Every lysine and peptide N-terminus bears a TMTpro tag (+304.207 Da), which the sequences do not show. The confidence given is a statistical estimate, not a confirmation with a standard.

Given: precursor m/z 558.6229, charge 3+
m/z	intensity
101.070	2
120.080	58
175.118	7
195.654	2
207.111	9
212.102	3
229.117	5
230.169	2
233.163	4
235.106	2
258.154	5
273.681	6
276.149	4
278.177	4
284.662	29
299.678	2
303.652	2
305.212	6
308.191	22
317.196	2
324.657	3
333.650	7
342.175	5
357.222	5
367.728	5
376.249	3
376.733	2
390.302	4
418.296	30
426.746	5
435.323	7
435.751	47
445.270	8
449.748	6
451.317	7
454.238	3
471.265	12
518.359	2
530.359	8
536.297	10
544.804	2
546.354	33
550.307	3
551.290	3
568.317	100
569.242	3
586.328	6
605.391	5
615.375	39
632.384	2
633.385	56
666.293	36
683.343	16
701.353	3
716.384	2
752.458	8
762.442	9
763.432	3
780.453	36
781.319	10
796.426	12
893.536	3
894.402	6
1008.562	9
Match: LQSFLDPNVT[+79.9663]R, 0.99
Modified residues: phosphorylation on T10 | Elemental formula: C65[13C]7H118N17[15N]2O24P | Precursor mass error: -2.5 ppm | Backbone bonds with an ion: 8 of 10 | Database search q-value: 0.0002 | Precursor neutral mass: 1672.847 Da | Order not shown by the fragments: N8-T10
Peak annotations:
101.070	2	imm Q
120.080	58	imm F
175.118	7	y1
195.654	2	unassigned
207.111	9	internal-SF-CO
212.102	3	internal-PN
229.117	5	internal-LD
230.169	2	unassigned
233.163	4	unassigned
235.106	2	internal-SF
258.154	5	y2-H3PO4
273.681	6	unassigned
276.149	4	unassigned
278.177	4	unassigned
284.662	29	y5-H3PO4^2
299.678	2	unassigned
303.652	2	unassigned
305.212	6	whole tag
308.191	22	unassigned
317.196	2	unassigned
324.657	3	unassigned
333.650	7	y5^2
342.175	5	y6-H3PO4^2
357.222	5	y3-H3PO4
367.728	5	unassigned
376.249	3	unassigned
376.733	2	unassigned
390.302	4	a1
418.296	30	b1
426.746	5	unassigned
435.323	7	unassigned
435.751	47	unassigned
445.270	8	unassigned
449.748	6	unassigned
451.317	7	unassigned
454.238	3	unassigned
471.265	12	y4-H3PO4
518.359	2	a2
530.359	8	unassigned
536.297	10	unassigned
544.804	2	unassigned
546.354	33	b2
550.307	3	unassigned
551.290	3	unassigned
568.317	100	y5-H3PO4
569.242	3	y4
586.328	6	unassigned
605.391	5	a3
615.375	39	b3-H2O
632.384	2	unassigned
633.385	56	b3
666.293	36	y5
683.343	16	y6-H3PO4
701.353	3	unassigned
716.384	2	unassigned
752.458	8	a4
762.442	9	b4-H2O
763.432	3	b4-NH3
780.453	36	b4
781.319	10	y6
796.426	12	y7-H3PO4
893.536	3	b5
894.402	6	y7
1008.562	9	b6

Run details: Sample details: fraction: 5. Peptides were produced with trypsin as the protease. MS2 fragmentation method: HCD.